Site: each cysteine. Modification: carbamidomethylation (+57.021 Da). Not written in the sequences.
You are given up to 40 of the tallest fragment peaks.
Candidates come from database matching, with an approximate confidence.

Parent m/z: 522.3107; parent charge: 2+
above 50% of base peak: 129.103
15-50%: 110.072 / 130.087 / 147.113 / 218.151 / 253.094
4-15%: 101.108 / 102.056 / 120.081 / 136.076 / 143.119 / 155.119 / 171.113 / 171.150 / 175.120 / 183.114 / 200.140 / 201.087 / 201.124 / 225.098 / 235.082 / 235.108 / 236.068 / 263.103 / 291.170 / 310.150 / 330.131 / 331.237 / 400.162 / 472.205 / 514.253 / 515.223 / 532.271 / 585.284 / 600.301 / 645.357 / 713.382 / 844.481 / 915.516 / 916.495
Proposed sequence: KAAEEALLAK - almost certain
Modifications: none
Chemical formula: C46H82N12O15
Theoretical neutral mass: 1042.6023 Da
Precursor mass error: +4.4 ppm
Explained intensity: 51%
Protein match: Large ribosomal subunit protein bL31m (mrpl36, Q1K7L7)
Location: 158-167
Neutral mass: 1042.607 Da
Stretches of unproven order: A3-A6
Marked peaks:
m/z 147.113: y1
m/z 218.151: y2
m/z 331.237: y3
m/z 844.481: y8
m/z 915.516: y9
m/z 200.140: b2
m/z 600.301: b6
m/z 713.382: b7
m/z 129.103: y1-H2O
m/z 130.087: y1-NH3
m/z 201.124: y2-NH3
m/z 183.114: b2-NH3
m/z 101.108: a1
m/z 330.131: int(AEE)
m/z 102.056: E immonium

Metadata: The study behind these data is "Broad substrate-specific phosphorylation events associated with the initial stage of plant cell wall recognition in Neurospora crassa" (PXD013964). Organism(s): Neurospora crassa. Sample details: strain: FGSC 2489; genotype: wild type; medium: Vogel's salts, pre-grown on 2% sucrose; treatment: cellobiose; dose: 0.5%; time: 2 minute. Digestion was done with trypsin. The mass spectrometer was Q Exactive.